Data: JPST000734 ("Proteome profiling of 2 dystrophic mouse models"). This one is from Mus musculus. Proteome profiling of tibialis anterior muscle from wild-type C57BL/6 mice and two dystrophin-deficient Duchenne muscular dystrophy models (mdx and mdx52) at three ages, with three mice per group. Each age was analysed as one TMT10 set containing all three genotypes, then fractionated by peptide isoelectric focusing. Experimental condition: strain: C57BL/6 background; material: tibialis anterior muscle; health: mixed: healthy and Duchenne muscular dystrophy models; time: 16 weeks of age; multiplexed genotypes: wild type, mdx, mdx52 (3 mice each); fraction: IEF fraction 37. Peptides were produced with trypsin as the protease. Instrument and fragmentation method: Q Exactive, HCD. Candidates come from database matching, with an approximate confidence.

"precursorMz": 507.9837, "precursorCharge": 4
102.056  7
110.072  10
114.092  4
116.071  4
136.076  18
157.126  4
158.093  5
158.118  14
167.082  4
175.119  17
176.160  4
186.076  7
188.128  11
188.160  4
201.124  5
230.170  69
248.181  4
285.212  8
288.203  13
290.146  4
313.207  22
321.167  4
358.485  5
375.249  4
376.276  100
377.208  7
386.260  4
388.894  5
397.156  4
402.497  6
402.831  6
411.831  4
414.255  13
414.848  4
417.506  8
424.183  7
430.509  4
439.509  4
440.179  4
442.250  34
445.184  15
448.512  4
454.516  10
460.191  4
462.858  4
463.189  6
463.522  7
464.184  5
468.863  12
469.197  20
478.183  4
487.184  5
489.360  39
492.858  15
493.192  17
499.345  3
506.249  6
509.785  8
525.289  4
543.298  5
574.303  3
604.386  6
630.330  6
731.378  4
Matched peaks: nothing assigned
Rank 1: not identified
Neutral mass: 2027.906 Da